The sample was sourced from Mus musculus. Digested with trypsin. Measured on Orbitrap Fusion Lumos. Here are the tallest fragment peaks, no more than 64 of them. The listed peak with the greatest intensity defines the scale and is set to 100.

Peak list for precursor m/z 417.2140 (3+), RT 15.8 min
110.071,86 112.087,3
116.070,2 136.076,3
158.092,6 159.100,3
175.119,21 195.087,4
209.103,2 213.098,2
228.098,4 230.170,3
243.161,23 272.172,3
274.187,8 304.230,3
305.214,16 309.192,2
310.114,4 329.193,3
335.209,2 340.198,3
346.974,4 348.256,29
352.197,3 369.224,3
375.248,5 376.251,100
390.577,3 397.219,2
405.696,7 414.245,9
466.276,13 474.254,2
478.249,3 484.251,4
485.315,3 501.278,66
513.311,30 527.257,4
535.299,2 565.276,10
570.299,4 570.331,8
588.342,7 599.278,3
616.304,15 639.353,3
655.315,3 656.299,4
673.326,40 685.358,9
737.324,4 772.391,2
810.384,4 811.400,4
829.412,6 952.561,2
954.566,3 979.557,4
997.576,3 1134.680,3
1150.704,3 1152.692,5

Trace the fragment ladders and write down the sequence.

The 3+ precursor at m/z 417.2140 corresponds to a neutral mass of 1248.620 Da.

In the y series, reading runs from the C-terminus and begins at water plus a proton (19.018):
y1 175.119: +156.101 = R
y2 274.187: +99.068 = V
y4 478.249: +204.062 = a gap that could be G + M(+15.99)
y5 565.276: +87.027 = S
y7 737.324: +172.048 = a gap that could be D + G
Last y -> MH+ (whole peptide): 512.30 = a gap that could be A + H, after taking off the terminal +304.21

b ladder, read from the N-terminal end, beginning with a proton (1.007):
b1 376.251: +375.244 = A with the terminal +304.21
b2 513.311: +137.060 = H
b3 570.331: +57.020 = G
b4 685.358: +115.027 = a mass that would fit D
b5 772.391: +87.033 = S
b6 829.412: +57.021 = G
Mass difference, last b ion to MH+ minus H2O: 402.20 = an open gap

The complement of y 274.187 lies 147.04 from b 829.412: M(+15.99)

Result: [+304.2071]-AHG<gap 115.027>SGM[+15.9949]VR, incomplete where a mass is shown.

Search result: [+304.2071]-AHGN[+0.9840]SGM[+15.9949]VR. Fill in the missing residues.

115.027: N[+0.9840], 115.027 by calculation
Whole peptide: calculated 1248.621 Da, measured 1248.620.

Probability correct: 99%
What each peak is: 376.251 b1, 110.071 imm. H, 501.278 y5-CH4SO, 673.326 y7-CH4SO, 513.311 b2, 348.256 a1, 175.119 y1, 305.214 intact tag, 616.304 y6-CH4SO, 565.276 y5, 414.245 y4-CH4SO, 685.358 b4, 274.187 y2, 570.331 b3, 158.092 y1-NH3, 829.412 b6, 310.114 int(HGN[+0.9840]), 195.087 int(HG), 737.324 y7, 811.400 b6-H2O, 810.384 y8-CH4SO, 112.087 imm. R-NH3, 485.315 a2, 478.249 y4, 772.391 b5